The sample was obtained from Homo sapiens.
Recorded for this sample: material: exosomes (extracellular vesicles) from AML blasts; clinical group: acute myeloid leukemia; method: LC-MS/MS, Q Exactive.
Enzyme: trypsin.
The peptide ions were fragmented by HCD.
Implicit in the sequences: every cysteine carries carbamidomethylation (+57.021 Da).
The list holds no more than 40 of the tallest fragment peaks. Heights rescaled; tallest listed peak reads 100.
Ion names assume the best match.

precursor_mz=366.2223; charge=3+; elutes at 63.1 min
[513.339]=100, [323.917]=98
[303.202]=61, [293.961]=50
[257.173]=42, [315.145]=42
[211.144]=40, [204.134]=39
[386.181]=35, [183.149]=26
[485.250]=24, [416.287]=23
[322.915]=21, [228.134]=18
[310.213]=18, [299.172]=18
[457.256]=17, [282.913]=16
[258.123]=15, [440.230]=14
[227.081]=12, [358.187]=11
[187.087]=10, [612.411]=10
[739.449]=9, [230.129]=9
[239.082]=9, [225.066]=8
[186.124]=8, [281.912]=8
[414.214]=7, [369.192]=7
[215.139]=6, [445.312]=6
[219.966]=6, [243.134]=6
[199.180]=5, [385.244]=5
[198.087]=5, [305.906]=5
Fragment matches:
ion	m/z
y2 +GK	204.13
y3 +V	303.20
y4 +L	416.29
y5 +P	513.34
y5^2+	257.17
y6 +V	612.41
b2 +AW	258.12
b3 +G	315.15
b4 +A	386.18
b5 +V	485.25
y2-18	186.12
a2	230.13
a4	358.19
a5	457.26
internal-PL-28	183.15
internal-PL	211.14
internal-GAV	228.13
internal-VPL	310.21
internal-WGAV	414.21
Peptide call: AWGAVVPLVGK
Match probability: 0.99
Next best: n/a
Calculated mass: 1095.6441 Da; Error: +0.9 ppm; Matched intensity: 63%; Cleavages seen: 8 of 10; Organism: Homo sapiens; Order not fixed by the main ion series: A1-W2, G10-K11